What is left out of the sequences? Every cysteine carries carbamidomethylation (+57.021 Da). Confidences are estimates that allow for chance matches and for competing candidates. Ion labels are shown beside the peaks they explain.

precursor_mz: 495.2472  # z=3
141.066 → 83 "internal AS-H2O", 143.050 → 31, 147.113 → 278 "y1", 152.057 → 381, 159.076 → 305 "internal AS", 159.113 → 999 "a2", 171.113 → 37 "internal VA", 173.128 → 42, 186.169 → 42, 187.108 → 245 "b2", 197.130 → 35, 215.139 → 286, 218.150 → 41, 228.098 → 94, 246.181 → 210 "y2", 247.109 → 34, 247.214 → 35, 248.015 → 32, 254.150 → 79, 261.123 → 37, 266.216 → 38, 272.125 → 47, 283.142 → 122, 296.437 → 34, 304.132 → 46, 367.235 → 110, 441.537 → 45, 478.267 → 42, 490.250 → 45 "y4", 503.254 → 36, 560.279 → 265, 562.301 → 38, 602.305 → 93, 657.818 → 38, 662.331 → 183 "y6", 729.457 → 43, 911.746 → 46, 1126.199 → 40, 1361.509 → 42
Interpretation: SVASSAATFTAEDVK (0.90)
Mods: none
Chemical formula: C63H102N16O25
Theoretical neutral mass: 1482.7202 Da
Mass error: -0.3 ppm
Share of listed intensity explained: 51%
Bonds covered: 5 of 14
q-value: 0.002
Source protein: Serine/threonine-protein kinase RIO2 (riok-2, Q95Q34)
Position in protein: 472-486

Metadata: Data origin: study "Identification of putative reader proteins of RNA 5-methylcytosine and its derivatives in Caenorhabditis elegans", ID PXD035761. Organism(s): Caenorhabditis elegans. Whole-worm lysate pulldown with biotinylated modified RNA baits; TCEP reduction, iodoacetamide alkylation, Lys-C/trypsin digestion, C18 desalting; nano RP-LC (50 cm EASY-Spray C18, 4 h gradient) on Q Exactive, DDA top-15 HCD; MaxQuant, iBAQ. Sample details: material: whole worm lysate, RNA bait pulldown; time: gravid adult; medium: NGM plates with E. coli HB101. The digest was prepared with trypsin. For these measurements the instrument was Q Exactive. Fragments with a clear isotope pattern were recalculated as singly charged ions.